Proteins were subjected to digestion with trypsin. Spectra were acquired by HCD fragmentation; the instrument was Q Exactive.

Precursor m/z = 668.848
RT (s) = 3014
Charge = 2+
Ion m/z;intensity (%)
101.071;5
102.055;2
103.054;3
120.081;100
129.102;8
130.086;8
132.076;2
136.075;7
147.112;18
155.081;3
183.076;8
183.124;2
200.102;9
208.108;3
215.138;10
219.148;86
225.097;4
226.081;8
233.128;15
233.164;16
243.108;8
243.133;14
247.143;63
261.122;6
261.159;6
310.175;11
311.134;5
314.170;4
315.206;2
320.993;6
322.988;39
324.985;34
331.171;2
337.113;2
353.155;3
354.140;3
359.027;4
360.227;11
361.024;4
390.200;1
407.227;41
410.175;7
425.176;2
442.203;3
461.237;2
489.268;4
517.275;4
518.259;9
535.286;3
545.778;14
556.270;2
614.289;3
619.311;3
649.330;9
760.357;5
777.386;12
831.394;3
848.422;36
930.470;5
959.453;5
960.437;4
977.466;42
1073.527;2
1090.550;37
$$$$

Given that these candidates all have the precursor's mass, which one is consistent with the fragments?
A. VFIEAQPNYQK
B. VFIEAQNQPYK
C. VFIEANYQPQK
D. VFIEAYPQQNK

The answer is B. b and y ions with a match: 11 for A, 15 for B, 10 for C and 12 for D.

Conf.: 0.99
Fragment assignments: 120.081 (immonium F); 219.148 (a2); 247.143 (b2); 977.466 (y8); 407.227 (y3); 1090.550 (y9); 848.422 (y7); 147.112 (y1); 233.164 (internal FI-CO); 233.128 (internal PY-CO); 243.133 (internal IE); 545.778 (y9++); 777.386 (y6); 310.175 (y2); 360.227 (b3); 215.138 (internal IE-CO); 649.330 (y5); 518.259 (y4-NH3); 200.102 (internal AQ); 243.108 (internal QN); 130.086 (y1-NH3); 129.102 (y1-H2O); 136.075 (immonium Y); 261.122 (internal PY); 261.159 (internal FI); 101.071 (immonium Q); 930.470 (b8); 760.357 (y6-NH3); 959.453 (y8-H2O); 517.275 (y4-H2O); 489.268 (b4); 960.437 (y8-NH3); 314.170 (internal IEA); 619.311 (y10++); 535.286 (y4); 831.394 (y7-NH3); 442.203 (internal AQNQ); 102.055 (immonium E); 461.237 (internal FIEA); 1073.527 (y9-NH3); 390.200 (y3-NH3)